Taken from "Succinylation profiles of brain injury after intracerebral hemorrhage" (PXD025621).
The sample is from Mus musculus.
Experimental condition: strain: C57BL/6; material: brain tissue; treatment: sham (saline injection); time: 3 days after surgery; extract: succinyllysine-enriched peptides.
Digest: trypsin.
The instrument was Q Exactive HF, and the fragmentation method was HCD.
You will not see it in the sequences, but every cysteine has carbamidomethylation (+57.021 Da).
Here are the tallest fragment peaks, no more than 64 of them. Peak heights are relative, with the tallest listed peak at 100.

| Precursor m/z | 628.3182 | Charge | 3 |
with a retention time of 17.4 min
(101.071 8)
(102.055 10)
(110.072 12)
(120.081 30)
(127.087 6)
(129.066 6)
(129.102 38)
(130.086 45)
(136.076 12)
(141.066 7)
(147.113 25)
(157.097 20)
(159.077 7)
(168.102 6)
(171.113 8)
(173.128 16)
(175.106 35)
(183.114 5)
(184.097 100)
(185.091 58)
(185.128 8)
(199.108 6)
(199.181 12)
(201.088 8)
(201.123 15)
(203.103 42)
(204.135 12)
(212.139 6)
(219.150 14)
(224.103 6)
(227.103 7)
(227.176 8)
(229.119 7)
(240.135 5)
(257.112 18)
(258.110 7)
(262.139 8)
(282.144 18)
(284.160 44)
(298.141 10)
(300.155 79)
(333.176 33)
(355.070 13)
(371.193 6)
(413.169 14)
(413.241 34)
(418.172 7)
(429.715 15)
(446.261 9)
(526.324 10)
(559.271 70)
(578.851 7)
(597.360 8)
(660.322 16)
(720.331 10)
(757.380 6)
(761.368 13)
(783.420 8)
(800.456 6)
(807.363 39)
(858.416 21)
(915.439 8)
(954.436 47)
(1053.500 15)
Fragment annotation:
147.113  y1+
262.139  y2+
333.176  y3+
559.271  y5+
660.322  y6+
761.368  y7+
858.416  y8+
429.715  y8++
915.439  y9+
300.155  b2+
413.241  b3+
526.324  b4+
597.360  b5+
783.420  b7+
129.102  y1-H2O+
130.086  y1-NH3+
282.144  b2-H2O+
258.110  AEG internal
298.141  PEA internal
371.193  IAEG internal
413.169  PEAD internal
102.055  immonium E
Top candidate: AK(succ)IIAEGANGPTTPEADK
Probability: 99%
Chemical formula: C80H131N21O31; Precursor mass error: +0.4 ppm; Intensity explained: 41%; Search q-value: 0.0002; Protein: Glutamate dehydrogenase 1, mitochondrial (Glud1, P26443); Protein positions: 398-415; Species: Mus musculus; Order not shown by the fragments: A1-K2, E6-G7, A8-N9, P14-E15
Probably mixed in: TTVFSCNLGEK (2+, m/z 628.30): b2+ 203.103, y4+ 446.261, y6+ 720.331, y7+ 807.363, y8+ 954.436, y9+ 1053.500